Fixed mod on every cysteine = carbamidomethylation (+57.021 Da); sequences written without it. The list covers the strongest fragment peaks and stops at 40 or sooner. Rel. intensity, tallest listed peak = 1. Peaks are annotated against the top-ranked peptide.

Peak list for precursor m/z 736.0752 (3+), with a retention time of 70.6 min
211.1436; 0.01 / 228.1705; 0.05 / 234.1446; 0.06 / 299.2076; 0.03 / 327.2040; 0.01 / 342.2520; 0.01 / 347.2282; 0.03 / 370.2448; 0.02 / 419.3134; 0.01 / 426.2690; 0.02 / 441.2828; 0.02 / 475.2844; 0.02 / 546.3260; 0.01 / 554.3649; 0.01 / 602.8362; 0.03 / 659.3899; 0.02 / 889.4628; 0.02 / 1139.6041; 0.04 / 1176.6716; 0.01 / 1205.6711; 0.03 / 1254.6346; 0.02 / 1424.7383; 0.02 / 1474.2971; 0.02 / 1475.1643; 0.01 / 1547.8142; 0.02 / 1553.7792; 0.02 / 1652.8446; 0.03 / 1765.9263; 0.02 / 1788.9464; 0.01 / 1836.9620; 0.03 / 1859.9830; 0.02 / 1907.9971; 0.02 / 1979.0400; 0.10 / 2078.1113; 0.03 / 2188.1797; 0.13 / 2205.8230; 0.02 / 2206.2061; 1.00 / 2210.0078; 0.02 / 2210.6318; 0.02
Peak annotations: prec 2206.2061, y20 1979.0400, y2 234.1446, b2 228.1705, y11 1139.6041, y21 2078.1113, b12^2+ 602.8362, b3 299.2076, y18 1836.9620, y3 347.2282, y16 1652.8446, y19 1907.9971, b5 441.2828, y17 1765.9263, b4 370.2448, b15 1547.8142, y15 1553.7792, b19 1859.9830, y14 1424.7383, y9 889.4628, y12 1254.6346, y5 475.2844, int AAAL 327.2040, b6 554.3649, y6 546.3260, b18 1788.9464, a4 342.2520, b2-NH3 211.1436
Suggested sequence: KVAAALVEAVN[Deamidated]HIDDIAGALSK, probability 0.99
Mods: deamidation on N11
Chemical formula: C97H164N26O32
Monoisotopic mass: 2205.2005 Da
Explained intensity: 84%
Bond coverage: 18 of 21
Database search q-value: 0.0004
Observed mass: 2205.204 Da

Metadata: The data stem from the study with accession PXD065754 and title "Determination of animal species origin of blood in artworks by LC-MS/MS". Proteolysis: trypsin. Mass spectrometer: timsTOF HT.